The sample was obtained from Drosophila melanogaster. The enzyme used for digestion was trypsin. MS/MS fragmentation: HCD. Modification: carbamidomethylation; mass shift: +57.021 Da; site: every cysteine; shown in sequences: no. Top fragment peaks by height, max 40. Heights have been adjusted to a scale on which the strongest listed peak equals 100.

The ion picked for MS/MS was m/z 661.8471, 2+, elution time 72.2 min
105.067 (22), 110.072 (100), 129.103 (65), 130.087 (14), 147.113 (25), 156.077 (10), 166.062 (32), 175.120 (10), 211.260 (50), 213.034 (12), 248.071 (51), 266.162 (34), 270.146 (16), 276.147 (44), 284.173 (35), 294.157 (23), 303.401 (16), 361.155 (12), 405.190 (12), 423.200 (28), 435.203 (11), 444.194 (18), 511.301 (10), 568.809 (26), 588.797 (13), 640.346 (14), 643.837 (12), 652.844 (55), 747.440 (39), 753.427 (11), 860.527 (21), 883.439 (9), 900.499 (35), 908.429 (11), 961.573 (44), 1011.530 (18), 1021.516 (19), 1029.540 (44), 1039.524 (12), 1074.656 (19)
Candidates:
1) (+27.99)-HKEFLENLHK | 90%
Molecular formula: C60H91N17O17
Calculated monoisotopic mass: 1321.6779 Da
Mass error: +1.3 ppm
Share of listed intensity explained: 62%
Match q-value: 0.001
Taxon: Drosophila melanogaster
Order taken from the database: N7-L8
Matched peaks:
mz,ion
110.072,H immonium
129.103,y_1-H2O
652.844,precursor-H2O²⁺
276.147,b_2-H2O
1029.540,y_8
900.499,y_7
284.173,y_2
266.162,a_2
166.062,b_1
423.200,b_3
147.113,y_1
294.157,b_2
1021.516,b_8-H2O
1011.530,y_8-H2O
640.346,y_5
130.087,y_1-NH3
588.797,b_9²⁺
405.190,b_3-H2O
1039.524,b_8
753.427,y_6
908.429,b_7-H2O
511.301,y_4